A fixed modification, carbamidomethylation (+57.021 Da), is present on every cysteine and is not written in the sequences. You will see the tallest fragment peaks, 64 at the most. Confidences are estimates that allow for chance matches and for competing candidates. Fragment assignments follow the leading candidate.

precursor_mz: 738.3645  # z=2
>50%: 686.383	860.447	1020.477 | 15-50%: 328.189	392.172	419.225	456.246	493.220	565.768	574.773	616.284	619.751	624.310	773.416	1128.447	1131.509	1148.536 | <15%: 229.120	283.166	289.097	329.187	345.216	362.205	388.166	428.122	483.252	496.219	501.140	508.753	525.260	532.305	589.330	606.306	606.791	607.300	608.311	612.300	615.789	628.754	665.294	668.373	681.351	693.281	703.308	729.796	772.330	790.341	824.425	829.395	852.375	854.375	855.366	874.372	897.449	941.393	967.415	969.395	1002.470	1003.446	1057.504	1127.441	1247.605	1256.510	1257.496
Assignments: 362.205 is y4, 419.225 is y5 +G, 532.305 is y6 +I, 589.330 is y7 +G, 686.383 is y8 +P, 773.416 is y9 +S, 860.447 is y10 +S, 1020.477 is y11 +C, 1148.536 is y12 +Q, 574.773 is y12++, 1247.605 is y13 +V, 624.310 is y13++, 229.120 is b2 +DI, 328.189 is b3 +V, 456.246 is b4 +Q, 703.308 is b6 +CS, 790.341 is b7 +S, 1057.504 is b10 +PGI, 668.373 is y8-H2O, 1002.470 is y11-H2O, 1003.446 is y11-NH3, 1131.509 is y12-NH3, 565.768 is y12-H2O++, 615.789 is y13-NH3++, 772.330 is b7-H2O, 289.097 is internal QC, 388.166 is internal VQC
Call: DIVQCSSPGIGSAGK
Est. probability: 0.99
Close rivals: none
Mods: only the fixed ones | Backbone bonds with an ion: 10 of 14 | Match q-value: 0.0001 | Measured neutral mass: 1474.714 Da

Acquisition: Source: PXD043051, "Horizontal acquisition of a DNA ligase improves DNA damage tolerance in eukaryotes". Organism: Adineta vaga. Conditions of this sample: material: whole animal soluble protein extract. Protease: trypsin. Note that the instrument was timsTOF Pro.